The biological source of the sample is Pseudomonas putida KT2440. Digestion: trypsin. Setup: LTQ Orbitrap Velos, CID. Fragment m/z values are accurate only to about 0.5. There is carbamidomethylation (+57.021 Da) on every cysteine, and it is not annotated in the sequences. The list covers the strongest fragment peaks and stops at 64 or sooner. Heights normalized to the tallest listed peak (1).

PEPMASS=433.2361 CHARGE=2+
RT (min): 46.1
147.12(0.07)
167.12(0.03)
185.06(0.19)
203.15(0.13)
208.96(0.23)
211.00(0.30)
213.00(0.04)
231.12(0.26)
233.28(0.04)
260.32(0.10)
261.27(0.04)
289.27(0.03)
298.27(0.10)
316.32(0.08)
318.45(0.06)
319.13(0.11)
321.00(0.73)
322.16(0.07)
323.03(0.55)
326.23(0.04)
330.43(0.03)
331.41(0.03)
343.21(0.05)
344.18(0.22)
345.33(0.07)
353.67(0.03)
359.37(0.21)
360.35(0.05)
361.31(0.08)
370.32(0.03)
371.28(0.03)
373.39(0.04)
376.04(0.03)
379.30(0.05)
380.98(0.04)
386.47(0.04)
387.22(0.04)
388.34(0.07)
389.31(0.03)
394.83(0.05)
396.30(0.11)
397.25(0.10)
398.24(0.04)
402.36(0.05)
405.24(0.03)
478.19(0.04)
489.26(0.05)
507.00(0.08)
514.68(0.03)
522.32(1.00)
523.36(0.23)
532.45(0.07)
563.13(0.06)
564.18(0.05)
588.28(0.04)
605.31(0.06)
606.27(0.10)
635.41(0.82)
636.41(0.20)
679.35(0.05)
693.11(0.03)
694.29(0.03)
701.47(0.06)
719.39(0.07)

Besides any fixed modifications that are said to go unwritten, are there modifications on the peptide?
No, nothing to report.

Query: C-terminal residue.
Lysine, K.

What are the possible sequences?
  DDIYVLK (99%)

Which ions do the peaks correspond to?
- 147.12: y(1)
- 203.15: a(2)
- 213.00: b(2)-H2O
- 231.12: b(2)
- 260.32: y(2)
- 326.23: b(3)-H2O
- 344.18: b(3)
- 359.37: y(3)
- 360.35: y(3) isotope
- 489.26: b(4)-H2O
- 522.32: y(4)
- 523.36: y(4) isotope
- 588.28: b(5)-H2O
- 606.27: b(5)
- 635.41: y(5)
- 636.41: y(5) isotope
- 701.47: b(6)-H2O
- 719.39: b(6)

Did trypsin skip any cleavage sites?
The peptide contains none.

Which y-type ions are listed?
y1, y2, y3, y4 and y5.

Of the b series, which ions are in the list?
b2, b3, b5 and b6.

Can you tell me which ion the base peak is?
The signal at m/z 522.32 corresponds to y(4), namely the last 4 residues (YVLK), charge 1+.